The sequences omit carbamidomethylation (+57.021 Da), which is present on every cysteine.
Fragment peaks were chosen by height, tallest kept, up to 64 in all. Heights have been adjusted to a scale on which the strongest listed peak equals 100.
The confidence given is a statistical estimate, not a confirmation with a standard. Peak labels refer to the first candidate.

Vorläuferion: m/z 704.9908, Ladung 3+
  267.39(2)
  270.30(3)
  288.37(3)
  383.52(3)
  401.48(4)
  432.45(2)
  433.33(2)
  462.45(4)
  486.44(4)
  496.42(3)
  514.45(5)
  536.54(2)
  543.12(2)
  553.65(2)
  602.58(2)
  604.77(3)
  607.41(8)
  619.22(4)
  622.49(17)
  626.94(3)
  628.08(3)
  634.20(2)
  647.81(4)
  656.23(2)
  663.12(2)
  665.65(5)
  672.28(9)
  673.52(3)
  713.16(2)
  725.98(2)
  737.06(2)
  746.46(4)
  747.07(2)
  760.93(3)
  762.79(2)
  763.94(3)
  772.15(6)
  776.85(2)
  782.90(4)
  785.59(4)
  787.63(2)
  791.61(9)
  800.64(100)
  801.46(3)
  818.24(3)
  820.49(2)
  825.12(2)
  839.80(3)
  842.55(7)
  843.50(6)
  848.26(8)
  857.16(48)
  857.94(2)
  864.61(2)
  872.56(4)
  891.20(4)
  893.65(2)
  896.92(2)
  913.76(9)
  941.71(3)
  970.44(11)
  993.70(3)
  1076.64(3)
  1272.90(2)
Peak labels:
y4	462.45
y5 +C	622.49
y6 +Y	785.59
y7 +G	842.55
y9 +SF	1076.64
y10²⁺ +H	607.41
y11²⁺ +E	672.28
y13²⁺ +EA	772.15
y14²⁺ +G	800.64
y15²⁺ +L	857.16
y16²⁺ +L	913.76
b3 +SSL	288.37
b4 +L	401.48
b5 +L	514.45
b14²⁺	746.46
b16²⁺ +CE	891.20
b17²⁺ +T	941.71
y14-H2O²⁺	791.61
y15-H2O²⁺	848.26
b3-H2O	270.30
b5-H2O	496.42
Leading candidate: SSLLLGEAEHSFGYCETGR
Match probability: 99%
Modified residues: only the fixed ones
Formula: C90H137N25O32S
Monoisotopic mass: 2111.9582 Da
Precursor error: -3.6 ppm
Explained intensity: 69%
Bonds covered: 13 of 18
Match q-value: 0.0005
Observed mass: 2111.951 Da
Residues the ladder does not order: S1-L3, E7-A8, S11-F12, G18-R19

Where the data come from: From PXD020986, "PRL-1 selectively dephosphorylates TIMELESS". The sample was taken from Drosophila melanogaster. Sample conditions: strain: S2; material: cells, immunoprecipitated gel band. Protease used: trypsin. Precursors were fragmented using CID; instrument: LTQ Orbitrap Elite. Fragment masses are of low resolution, good to about 0.5 m/z.